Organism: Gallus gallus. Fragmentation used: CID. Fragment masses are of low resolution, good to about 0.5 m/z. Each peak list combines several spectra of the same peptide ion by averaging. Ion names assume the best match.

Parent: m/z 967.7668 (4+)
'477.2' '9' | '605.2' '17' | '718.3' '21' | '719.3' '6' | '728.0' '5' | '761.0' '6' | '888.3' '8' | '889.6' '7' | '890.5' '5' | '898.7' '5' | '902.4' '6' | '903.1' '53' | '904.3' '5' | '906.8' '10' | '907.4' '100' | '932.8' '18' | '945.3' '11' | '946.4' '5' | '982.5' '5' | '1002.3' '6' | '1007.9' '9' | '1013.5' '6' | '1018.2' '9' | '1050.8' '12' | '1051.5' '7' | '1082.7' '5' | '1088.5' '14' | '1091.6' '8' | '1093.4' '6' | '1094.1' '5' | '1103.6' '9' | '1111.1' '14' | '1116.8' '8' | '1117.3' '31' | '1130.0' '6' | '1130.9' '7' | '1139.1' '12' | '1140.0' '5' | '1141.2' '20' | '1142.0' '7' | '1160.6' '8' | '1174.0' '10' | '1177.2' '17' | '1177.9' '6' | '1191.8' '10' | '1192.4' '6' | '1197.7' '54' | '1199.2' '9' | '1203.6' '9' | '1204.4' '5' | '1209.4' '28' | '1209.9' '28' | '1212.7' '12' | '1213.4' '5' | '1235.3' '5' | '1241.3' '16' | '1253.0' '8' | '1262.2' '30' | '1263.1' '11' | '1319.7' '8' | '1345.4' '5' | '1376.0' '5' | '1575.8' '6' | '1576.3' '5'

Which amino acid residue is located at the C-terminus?
K, lysine.

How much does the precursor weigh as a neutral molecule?
It is 3867.038 Da, since (m/z − 1.00728) × 4 gives that value.

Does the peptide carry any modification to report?
No, none to report.

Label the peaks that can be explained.
y4 = 477.2, y5 = 605.2, y6 = 718.3, y6 isotope = 719.3, y24^3+ = 903.1, b18^2+ = 982.5, y9 = 1002.3, y18-18^2+ = 1007.9, b10 = 1091.6, b20^2+ = 1103.6, y10 = 1117.3, b21-18^2+ = 1130.0, b21^2+ = 1139.1, y32^3+ = 1177.2, b22-18^2+ or y33-18^3+ = 1203.6, y33^3+ = 1209.4, b22^2+ = 1212.7, b23^2+ = 1262.2, b24^2+ = 1319.7, b29^2+ = 1575.8

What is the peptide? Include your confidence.
ELPPEDPLLSAYIKVLGQEIAFVDIDNGIIQQAMK
Chance of being right: 99%

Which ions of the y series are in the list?
y4, y5, y6, y9, y10, y24, y32 and y33.

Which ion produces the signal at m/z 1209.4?
m/z 1209.4 is labelled y33^3+, which refers to the last 33 residues (PPEDPLLSAYIKVLGQEIAFVDIDNGIIQQAMK), charge 3+.